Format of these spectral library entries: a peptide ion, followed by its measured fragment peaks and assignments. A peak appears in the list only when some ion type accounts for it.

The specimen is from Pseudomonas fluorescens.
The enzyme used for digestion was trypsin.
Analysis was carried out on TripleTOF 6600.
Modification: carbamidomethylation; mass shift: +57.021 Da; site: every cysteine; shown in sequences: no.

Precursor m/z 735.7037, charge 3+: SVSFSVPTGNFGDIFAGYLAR
    m/z: 86.097 | I: 17 = immonium L/I
    m/z: 120.081 | I: 8 = immonium F
    m/z: 256.130 | I: 2 = b3-H2O
    m/z: 403.203 | I: 4 = b4-H2O
    m/z: 490.233 | I: 4 = b5-H2O
    m/z: 517.242 | I: 2 = internal PTGNF
    m/z: 522.304 | I: 3 = y4
    m/z: 579.324 | I: 48 = y5
    m/z: 589.297 | I: 19 = b6-H2O
    m/z: 607.306 | I: 19 = b6
    m/z: 650.361 | I: 57 = y6
    m/z: 686.360 | I: 2 = b7-H2O
    m/z: 797.431 | I: 76 = y7
    m/z: 910.516 | I: 16 = y8
    m/z: 976.465 | I: 3 = b10
    m/z: 1025.538 | I: 4 = y9
    m/z: 1082.566 | I: 21 = y10
    m/z: 1229.628 | I: 6 = y11
    m/z: 1295.597 | I: 15 = b13
    m/z: 1400.695 | I: 3 = y13
    m/z: 1408.670 | I: 7 = b14
    m/z: 1501.737 | I: 2 = y14
    m/z: 1598.796 | I: 100 = y15
Est. probability: 0.99